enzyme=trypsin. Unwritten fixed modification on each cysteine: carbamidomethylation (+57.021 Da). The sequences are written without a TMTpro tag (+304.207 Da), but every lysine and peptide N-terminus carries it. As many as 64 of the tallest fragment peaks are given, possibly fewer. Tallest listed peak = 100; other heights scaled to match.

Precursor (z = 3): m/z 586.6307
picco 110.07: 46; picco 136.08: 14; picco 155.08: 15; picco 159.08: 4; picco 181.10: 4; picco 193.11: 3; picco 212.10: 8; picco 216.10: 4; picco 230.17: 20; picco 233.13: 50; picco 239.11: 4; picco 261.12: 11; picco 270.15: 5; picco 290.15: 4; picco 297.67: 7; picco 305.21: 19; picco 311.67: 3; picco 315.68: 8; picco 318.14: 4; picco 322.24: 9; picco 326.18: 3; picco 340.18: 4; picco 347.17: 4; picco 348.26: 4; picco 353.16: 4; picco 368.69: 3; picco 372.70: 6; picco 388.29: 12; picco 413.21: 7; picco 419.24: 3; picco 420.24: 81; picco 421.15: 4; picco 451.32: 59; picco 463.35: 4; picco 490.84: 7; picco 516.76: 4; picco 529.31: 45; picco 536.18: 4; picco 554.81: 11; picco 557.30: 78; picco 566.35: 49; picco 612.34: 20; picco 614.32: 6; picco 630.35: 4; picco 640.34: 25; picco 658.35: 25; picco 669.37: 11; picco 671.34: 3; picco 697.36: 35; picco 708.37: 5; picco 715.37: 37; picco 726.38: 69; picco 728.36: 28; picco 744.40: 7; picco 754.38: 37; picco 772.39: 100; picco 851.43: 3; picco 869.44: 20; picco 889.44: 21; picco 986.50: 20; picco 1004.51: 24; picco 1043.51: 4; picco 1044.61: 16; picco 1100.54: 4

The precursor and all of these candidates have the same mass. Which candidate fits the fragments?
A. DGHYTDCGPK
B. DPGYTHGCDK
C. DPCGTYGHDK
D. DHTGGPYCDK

Answer: D
A count of matched b and y ions gives 3 for A, 5 for B, 3 for C and 14 for D.

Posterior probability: 99%
Fragment assignments: 772.39: b5, 420.24: b1, 557.30: b2, 726.38: y3, 451.32: y1, 233.13: int PY-CO, 566.35: y2, 110.07: imm. H, 529.31: a2, 715.37: b4, 754.38: b5-H2O, 697.36: b4-H2O, 640.34: b3-H2O, 658.35: b3, 889.44: y4, 869.44: b6, 986.50: y5, 305.21: whole tag, 155.08: int GP, 136.08: imm. Y, 261.12: int PY, 212.10: int GGP, 744.40: a5, 708.37: y3-H2O, 270.15: b2-H2O^2, 353.16: int HTGG, 630.35: a3, 216.10: int TGG, 318.14: int GPY, 239.11: int HT, 1100.54: y7, 159.08: int TG, 516.76: b7^2, 536.18: int PYCD, 421.15: int PYC, 1043.51: y6, 851.43: b6-H2O